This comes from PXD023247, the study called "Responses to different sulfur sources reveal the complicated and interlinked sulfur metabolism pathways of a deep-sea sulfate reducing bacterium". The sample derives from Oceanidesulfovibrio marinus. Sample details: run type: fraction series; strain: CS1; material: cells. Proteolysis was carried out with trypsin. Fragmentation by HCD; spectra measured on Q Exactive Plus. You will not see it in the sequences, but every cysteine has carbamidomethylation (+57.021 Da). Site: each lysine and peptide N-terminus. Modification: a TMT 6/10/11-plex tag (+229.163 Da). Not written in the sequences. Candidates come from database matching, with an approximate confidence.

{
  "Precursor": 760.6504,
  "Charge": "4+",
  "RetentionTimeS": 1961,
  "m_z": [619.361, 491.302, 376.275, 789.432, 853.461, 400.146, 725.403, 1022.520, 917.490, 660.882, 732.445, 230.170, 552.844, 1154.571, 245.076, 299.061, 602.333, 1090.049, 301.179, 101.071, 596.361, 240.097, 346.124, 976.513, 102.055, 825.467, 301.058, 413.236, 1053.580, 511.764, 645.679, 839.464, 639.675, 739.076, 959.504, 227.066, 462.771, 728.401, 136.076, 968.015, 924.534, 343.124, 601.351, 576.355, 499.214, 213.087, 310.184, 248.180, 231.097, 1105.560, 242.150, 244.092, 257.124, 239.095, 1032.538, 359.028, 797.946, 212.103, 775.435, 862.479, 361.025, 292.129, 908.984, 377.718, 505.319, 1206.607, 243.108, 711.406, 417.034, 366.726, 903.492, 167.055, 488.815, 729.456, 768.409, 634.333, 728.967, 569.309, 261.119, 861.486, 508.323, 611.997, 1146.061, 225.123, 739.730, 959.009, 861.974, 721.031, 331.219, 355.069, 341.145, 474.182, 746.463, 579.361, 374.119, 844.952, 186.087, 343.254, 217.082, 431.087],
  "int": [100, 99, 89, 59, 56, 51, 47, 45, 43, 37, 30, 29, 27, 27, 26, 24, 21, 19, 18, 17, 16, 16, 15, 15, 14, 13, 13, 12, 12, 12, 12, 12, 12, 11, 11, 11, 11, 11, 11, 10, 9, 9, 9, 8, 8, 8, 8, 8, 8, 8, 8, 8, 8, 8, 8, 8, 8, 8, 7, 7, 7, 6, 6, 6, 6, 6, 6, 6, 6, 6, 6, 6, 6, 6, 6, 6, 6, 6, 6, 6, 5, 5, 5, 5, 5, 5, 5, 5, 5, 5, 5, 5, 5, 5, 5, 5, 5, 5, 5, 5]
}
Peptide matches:
1. IEKFQSEEQQQTEDELQDK (confidence 0.99)
Monoisotopic mass: 3038.5653 Da | Backbone bonds with an ion: 16 of 18 | Species: Bos taurus | Neutral mass: 3038.572 Da
Labelled peaks: 619.36: y3, 491.30: y2, 376.28: y1, 789.43: b9^2, 853.46: b10^2, 725.40: b8^2, 917.49: b11^2, 660.88: b7^2, 732.45: y4, 230.17: tag ion, 552.84: b5^2, 1154.57: b15^2, 245.08: int ED, 602.33: y3-17, 1090.05: b14^2, 301.18: y3-18^2, 101.07: imm Q, 596.36: b6^2, 346.12: int SEE, 976.51: y6, 102.06: imm E, 959.50: b12-18^2 13C, 227.07: int ED-18, 968.02: b12^2, 601.35: y3-18, 213.09: int TE-18, 310.18: y3^2, 231.10: int TE, 1105.56: y7, 242.15: int LQ, 244.09: int QD, 257.12: int QQ, 1032.54: b13^2, 908.98: b11-17^2, 1206.61: y8, 366.73: y4^2, 488.82: b4^2, 861.49: y5, 1146.06: b15-17^2, 959.01: b12-18^2, 474.18: int QSEE, 374.12: int EDE, 844.95: b10-17^2, 343.25: b1, 217.08: int SE